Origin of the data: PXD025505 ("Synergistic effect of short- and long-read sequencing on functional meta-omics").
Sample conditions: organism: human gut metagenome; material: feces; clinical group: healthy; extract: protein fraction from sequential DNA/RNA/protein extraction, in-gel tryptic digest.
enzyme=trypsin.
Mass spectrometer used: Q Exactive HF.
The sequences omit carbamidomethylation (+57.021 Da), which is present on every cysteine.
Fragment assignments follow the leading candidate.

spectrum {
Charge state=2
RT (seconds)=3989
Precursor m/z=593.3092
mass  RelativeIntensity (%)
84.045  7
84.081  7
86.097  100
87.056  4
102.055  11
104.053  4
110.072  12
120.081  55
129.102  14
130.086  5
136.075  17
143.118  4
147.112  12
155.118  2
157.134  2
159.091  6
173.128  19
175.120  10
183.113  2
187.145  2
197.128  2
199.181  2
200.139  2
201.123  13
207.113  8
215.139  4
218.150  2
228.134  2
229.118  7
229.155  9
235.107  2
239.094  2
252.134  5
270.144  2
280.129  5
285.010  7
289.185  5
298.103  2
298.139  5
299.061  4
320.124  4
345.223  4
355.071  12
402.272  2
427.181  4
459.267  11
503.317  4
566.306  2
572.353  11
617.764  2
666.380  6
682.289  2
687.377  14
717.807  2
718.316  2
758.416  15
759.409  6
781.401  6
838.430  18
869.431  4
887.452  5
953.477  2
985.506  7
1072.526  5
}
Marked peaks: [(147.11, "y1 +K"), (218.15, "y2 +A"), (289.19, "y3 +A"), (402.27, "y4 +L"), (503.32, "y5 +T"), (666.38, "y6 +Y"), (781.40, "y7 +D"), (838.43, "y8 +G"), (985.51, "y9 +F"), (1072.53, "y10 +S"), (201.12, "b2 +LS"), (129.10, "y1-H2O"), (130.09, "y1-NH3"), (200.14, "y2-H2O"), (183.11, "b2-H2O"), (173.13, "a2"), (187.15, "internal TL-CO"), (197.13, "internal TL-H2O"), (207.11, "internal SF-CO"), (215.14, "internal TL"), (235.11, "internal SF"), (320.12, "internal FGD"), (84.08, "imm. K-NH3"), (86.10, "imm. L/I"), (120.08, "imm. F"), (136.08, "imm. Y")]
Sequence: LSFGDYTLAAK - 99%
PTMs: none
Chemical formula: C55H84N12O17
Monoisotopic mass: 1184.6077 Da
Backbone bonds with an ion: 10 of 10
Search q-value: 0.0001
Precursor neutral mass: 1184.604 Da